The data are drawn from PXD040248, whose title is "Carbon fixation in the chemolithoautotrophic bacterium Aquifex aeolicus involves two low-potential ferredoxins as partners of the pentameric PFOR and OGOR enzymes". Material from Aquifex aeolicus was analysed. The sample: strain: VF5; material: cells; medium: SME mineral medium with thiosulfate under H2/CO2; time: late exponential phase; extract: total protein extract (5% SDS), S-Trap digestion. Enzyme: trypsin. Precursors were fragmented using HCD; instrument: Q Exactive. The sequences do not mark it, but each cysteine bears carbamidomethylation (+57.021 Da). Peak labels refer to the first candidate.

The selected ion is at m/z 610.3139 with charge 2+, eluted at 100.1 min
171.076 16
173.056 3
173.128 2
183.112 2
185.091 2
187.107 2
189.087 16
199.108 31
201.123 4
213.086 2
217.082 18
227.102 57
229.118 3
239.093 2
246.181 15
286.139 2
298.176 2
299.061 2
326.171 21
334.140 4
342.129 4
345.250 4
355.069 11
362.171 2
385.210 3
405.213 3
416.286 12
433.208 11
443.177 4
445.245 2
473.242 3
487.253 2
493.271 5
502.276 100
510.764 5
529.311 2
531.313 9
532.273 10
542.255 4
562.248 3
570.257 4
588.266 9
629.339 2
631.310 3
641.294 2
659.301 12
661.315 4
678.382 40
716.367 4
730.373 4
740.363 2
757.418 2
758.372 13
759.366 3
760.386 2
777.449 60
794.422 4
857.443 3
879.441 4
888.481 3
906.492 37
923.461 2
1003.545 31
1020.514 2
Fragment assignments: {"internal DP-CO": 185.09, "a2": 189.09, "internal PE-CO": 199.11, "internal EV-CO": 201.12, "internal DP": 213.09, "b2": 217.08, "internal PE": 227.10, "internal EV": 229.12, "y2": 246.18, "a3": 286.14, "internal PEV": 326.17, "internal FDA": 334.14, "internal DPE": 342.13, "y3": 345.25, "internal VFD": 362.17, "internal DAVV": 385.21, "y4": 416.29, "internal VFDA": 433.21, "b4": 443.18, "internal PEVF": 473.24, "y9-H2O++": 493.27, "y9++": 502.28, "y5": 531.31, "internal PEVFD": 588.27, "internal PEVFDA": 659.30, "y6": 678.38, "y7": 777.45, "y8-H2O": 888.48, "y8": 906.49, "y9": 1003.55}
Best hit: TDPEVFDAVVK, 99%
Formula: C55H86N12O19 | Monoisotopic mass: 1218.6132 Da | Explained intensity: 80% | Backbone bonds with an ion: 8 of 10 | Observed mass: 1218.613 Da | Order not shown by the fragments: T1-D2, V10-K11